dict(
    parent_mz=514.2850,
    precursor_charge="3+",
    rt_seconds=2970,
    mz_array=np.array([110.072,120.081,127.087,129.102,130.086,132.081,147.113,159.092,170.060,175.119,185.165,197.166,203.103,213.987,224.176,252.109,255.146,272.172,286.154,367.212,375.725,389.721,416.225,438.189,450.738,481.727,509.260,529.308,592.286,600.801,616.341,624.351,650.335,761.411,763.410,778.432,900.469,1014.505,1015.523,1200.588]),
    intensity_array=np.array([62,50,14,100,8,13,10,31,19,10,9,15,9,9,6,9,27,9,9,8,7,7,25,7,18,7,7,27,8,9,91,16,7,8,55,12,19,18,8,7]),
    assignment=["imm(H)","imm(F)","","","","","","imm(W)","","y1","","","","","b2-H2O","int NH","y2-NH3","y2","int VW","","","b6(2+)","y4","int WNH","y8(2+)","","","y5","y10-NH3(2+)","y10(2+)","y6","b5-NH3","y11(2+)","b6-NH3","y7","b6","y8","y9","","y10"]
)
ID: KLVWNHFSLGSPR, 99%
Modifications: none; Mass error: +1.4 ppm; Intensity explained: 69%; Bond coverage: 10 of 12; Source protein: Fibrinogen C-terminal domain-containing protein (DPMN_129873, A0A9D4H9W5); Location: 11-23; Neutral mass: 1539.833 Da

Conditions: The biological source of the sample is Dreissena polymorpha. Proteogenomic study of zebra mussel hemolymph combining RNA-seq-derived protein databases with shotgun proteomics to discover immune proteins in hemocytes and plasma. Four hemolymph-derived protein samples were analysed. Digestion enzyme: trypsin. The spectra were recorded on Q Exactive.